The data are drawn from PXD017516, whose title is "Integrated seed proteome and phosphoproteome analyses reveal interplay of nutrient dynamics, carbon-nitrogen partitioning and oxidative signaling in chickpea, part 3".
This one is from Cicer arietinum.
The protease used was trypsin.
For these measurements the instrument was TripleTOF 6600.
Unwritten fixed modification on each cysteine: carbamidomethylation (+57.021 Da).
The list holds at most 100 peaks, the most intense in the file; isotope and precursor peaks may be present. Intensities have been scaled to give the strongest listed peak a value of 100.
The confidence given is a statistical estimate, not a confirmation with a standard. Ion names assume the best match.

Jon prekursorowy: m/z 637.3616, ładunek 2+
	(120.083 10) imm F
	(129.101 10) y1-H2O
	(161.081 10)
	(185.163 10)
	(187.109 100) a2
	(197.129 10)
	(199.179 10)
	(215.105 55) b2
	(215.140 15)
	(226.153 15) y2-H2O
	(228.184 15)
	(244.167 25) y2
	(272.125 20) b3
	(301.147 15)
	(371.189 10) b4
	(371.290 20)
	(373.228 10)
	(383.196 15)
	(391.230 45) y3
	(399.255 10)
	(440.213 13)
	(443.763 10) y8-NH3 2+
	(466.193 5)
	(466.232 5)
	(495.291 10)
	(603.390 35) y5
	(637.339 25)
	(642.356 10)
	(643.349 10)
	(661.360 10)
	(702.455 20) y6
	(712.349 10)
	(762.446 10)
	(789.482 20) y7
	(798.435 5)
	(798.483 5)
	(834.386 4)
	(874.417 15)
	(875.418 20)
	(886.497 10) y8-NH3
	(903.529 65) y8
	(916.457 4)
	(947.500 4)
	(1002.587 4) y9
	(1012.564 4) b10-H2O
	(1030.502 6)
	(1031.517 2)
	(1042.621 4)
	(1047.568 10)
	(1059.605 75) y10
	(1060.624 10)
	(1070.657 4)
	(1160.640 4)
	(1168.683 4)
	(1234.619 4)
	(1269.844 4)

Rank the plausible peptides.
DVGVNSVVLFPK
Reliability: 0.99
Alternatives: none close

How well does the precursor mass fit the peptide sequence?
+0.7 ppm, based on a calculated m/z of 637.3612.